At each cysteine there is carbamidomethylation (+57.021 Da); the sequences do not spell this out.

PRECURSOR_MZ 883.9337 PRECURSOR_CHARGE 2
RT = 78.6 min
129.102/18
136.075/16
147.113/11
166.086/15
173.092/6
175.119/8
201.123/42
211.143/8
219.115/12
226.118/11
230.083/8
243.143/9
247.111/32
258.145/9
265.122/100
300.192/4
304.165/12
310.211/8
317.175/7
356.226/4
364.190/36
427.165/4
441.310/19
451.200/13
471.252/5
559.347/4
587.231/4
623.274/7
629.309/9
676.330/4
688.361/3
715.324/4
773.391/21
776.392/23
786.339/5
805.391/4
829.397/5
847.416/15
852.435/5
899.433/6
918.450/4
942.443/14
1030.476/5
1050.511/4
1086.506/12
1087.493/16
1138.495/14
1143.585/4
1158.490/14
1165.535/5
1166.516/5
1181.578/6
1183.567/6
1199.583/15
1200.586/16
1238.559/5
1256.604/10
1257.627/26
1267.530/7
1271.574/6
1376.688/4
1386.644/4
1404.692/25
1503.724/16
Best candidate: NKLDEDNLSGIGFVM[Oxidation]V [0.99]
PTMs: oxidation on M15
Monoisotopic mass: 1765.8557 Da
Explained intensity: 46%
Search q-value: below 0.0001
Source protein: Glycylpeptide N-tetradecanoyltransferase (SMACR_07452, A0A8S8ZCQ8)
Precursor neutral mass: 1765.853 Da
Order taken from the database: N1-K2, E5-D6, N7-L8, S9-G10, M15-V16
Peak labels:
201.12  y_2-64
226.12  b_2-17
243.14  b_2
247.11  y_2-18
258.15  int(LSG)
265.12  y_2
300.19  y_3-64
304.17  int(GFV)
356.23  b_3
364.19  y_3
451.20  int(GFVM[Oxidation])
471.25  b_4
715.32  b_6
942.44  b_8
1086.51  b_10
1181.58  b_11-18
1199.58  b_11
1200.59  b_11 iso1
1256.60  b_12
1386.64  b_13-17

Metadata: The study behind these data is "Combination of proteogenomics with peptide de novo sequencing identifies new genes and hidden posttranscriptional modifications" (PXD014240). The biological source of the sample is Sordaria macrospora. The sample: strain: R19027 (wild type); genotype: wild type; genome: PRJNA391581; material: mycelium; time: 7 days; medium: BMM liquid medium; method: trypsin digestion, pH 8. The protease used was trypsin.